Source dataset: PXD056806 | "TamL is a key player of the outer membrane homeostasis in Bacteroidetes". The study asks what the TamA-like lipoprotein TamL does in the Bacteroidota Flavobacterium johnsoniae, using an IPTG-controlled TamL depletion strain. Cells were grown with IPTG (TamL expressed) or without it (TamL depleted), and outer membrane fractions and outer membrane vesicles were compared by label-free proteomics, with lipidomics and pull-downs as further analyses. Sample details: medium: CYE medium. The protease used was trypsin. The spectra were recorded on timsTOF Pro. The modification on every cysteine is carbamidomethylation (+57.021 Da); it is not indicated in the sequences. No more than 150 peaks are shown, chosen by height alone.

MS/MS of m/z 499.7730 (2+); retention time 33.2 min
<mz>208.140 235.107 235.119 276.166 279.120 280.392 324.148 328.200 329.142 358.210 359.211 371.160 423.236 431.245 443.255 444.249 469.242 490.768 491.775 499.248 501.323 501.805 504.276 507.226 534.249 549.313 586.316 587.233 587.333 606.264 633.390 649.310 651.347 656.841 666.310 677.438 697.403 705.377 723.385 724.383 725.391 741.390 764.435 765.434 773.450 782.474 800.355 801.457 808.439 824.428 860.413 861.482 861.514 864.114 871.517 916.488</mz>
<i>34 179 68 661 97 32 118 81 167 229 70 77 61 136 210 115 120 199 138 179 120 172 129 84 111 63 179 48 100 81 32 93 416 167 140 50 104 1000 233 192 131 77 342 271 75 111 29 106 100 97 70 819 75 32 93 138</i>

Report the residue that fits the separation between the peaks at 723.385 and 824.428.
Observed 101.043, residue mass 101.048, matched to threonine (T).

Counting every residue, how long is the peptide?
8 residues long.

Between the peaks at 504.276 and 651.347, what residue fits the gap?
A gap of 147.071 fits phenylalanine (F), residue mass 147.068.

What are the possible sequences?
HPLFIDTR 99%

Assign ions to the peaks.
y2 +TR at 276.166, y4 +ID at 504.276, y5 +F at 651.347, y6 +L at 764.435, y7 +P at 861.482, y7++ at 431.245, b2 +HP at 235.119, b6 at 723.385, b7 +T at 824.428, b6-H2O at 705.377, prec-H2O++ at 490.768, internal-PLF at 358.210, internal-PLF isotope at 359.211, b6 isotope at 724.383, b6 2nd isotope at 725.391, y6 isotope at 765.434

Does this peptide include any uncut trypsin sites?
No site was missed.

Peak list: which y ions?
y2, y4, y5, y6 and y7.